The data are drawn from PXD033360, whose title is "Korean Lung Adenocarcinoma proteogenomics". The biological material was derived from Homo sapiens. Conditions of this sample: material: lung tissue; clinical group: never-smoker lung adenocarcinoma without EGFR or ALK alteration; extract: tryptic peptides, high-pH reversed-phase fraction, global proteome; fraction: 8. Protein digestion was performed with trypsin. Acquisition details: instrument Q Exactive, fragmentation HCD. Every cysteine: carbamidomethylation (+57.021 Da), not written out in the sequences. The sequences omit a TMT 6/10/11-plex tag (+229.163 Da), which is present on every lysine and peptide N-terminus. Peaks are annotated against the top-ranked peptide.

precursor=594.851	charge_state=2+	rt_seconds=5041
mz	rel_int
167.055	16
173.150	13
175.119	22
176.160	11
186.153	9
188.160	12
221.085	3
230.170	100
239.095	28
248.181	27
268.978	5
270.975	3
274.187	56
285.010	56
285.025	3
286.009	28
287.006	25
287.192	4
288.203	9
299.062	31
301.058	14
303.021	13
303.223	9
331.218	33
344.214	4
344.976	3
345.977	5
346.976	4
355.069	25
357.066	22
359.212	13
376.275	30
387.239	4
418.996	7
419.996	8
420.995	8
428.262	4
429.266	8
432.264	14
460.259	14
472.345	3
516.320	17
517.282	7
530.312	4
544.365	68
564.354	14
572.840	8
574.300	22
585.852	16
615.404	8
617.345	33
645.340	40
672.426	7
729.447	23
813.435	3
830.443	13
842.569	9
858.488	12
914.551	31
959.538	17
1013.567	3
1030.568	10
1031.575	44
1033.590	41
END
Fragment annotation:
ion	m/z
y1 +K	376.275
y3 +PA	544.365
y4 +A	615.404
y5 +G	672.426
y6 +G	729.447
y7 +E	858.488
b1 +T	331.218
b2 +E	460.259
b3 +G	517.282
b4 +G	574.300
b5 +A	645.340
b7 +PA	813.435
a1	303.223
a2	432.264
a5	617.345
prec-H2O++	585.852
cleaved tag	230.170
Leading candidate: TEGGAPAK (0.99)
Matched intensity: 38% | Bonds covered: 6 of 7 | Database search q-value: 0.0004 | Species: Homo sapiens | Residues whose order the peaks leave open: P6-A7